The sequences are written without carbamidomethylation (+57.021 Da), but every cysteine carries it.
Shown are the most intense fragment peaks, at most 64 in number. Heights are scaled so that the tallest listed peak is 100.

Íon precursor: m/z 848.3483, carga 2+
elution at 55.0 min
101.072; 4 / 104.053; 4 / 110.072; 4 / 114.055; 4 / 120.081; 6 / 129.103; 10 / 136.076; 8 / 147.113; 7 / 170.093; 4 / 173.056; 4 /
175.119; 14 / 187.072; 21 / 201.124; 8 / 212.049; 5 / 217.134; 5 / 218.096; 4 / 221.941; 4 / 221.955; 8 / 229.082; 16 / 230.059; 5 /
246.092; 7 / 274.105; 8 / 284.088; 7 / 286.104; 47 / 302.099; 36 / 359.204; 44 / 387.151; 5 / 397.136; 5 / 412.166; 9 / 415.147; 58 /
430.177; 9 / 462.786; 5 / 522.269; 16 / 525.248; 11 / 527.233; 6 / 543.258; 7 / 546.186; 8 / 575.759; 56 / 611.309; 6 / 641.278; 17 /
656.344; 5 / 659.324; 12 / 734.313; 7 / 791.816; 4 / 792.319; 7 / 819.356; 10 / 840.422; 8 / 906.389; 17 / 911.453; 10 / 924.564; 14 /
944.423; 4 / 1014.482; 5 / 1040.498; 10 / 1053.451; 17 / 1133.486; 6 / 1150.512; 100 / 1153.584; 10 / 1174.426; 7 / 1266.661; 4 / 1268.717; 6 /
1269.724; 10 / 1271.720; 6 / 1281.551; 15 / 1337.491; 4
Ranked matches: {"[Carbamyl]-ADGQMPFSCHYPSR": "90%"}
Molecular formula: C71H102N22O23S2; Calculated mass: 1694.6930 Da; Protein: Heat shock protein beta-8 (HSPB8, Q9UJY1); Protein positions: 2-15; Taxon: Homo sapiens; Observed mass: 1694.682 Da; Order not fixed by the main ion series: A1-Q4, P12-S13
Peak assignments:
- 175.12: y1
- 359.20: y3
- 522.27: y4
- 659.32: y5
- 819.36: y6
- 906.39: y7
- 1053.45: y8
- 527.23: y8++
- 1150.51: y9
- 575.76: y9++
- 1281.55: y10
- 641.28: y10++
- 1337.49: b11
- 1133.49: y9-NH3
- 173.06: int DG
- 792.32: int PFSCHY
- 101.07: imm. Q
- 104.05: imm. M
- 110.07: imm. H
- 120.08: imm. F
- 136.08: imm. Y

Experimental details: Derived from Homo sapiens. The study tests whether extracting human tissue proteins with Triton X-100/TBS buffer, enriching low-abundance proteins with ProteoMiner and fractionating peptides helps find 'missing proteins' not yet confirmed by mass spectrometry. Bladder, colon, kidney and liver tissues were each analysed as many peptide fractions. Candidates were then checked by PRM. The sample: material: kidney tissue; method: LC-MS/MS, Q Exactive HF. Protein cleavage by trypsin. Tandem mass spectra were obtained by HCD.